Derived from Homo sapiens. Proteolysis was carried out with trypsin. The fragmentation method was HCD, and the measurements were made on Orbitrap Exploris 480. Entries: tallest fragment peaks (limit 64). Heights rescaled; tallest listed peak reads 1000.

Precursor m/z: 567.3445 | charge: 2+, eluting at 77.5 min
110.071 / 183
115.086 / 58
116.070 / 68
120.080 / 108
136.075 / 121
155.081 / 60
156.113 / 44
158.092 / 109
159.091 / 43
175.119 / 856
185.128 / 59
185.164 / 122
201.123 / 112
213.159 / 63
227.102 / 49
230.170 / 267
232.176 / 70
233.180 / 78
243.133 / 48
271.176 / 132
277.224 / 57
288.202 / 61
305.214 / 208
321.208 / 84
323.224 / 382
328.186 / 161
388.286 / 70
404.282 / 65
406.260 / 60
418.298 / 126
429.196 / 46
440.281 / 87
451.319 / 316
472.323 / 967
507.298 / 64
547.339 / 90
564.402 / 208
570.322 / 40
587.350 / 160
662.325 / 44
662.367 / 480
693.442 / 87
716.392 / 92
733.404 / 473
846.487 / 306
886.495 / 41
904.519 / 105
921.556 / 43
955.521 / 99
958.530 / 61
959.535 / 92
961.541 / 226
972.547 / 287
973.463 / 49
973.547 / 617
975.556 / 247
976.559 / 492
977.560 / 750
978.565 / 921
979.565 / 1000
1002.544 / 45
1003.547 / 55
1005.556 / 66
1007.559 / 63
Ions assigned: 158.092 (y1-17); 175.119 (y1); 271.176 (y2-17); 288.202 (y2); 305.214 (whole tag); 418.298 (b1); 429.196 (int. EDAL); 472.323 (y4); 547.339 (b2); 570.322 (y5-17); 587.350 (y5); 662.367 (b3); 716.392 (y6); 733.404 (b4); 846.487 (b5)
Sequence: (tmtpro)-LEDALLR (very strong)
PTMs: a TMTpro tag on the N-terminus
Monoisotopic mass: 1132.6777 Da
Source protein: Synemin (SYNM, O15061)
Protein positions: 251-257
Species: Homo sapiens
Order not shown by the fragments: none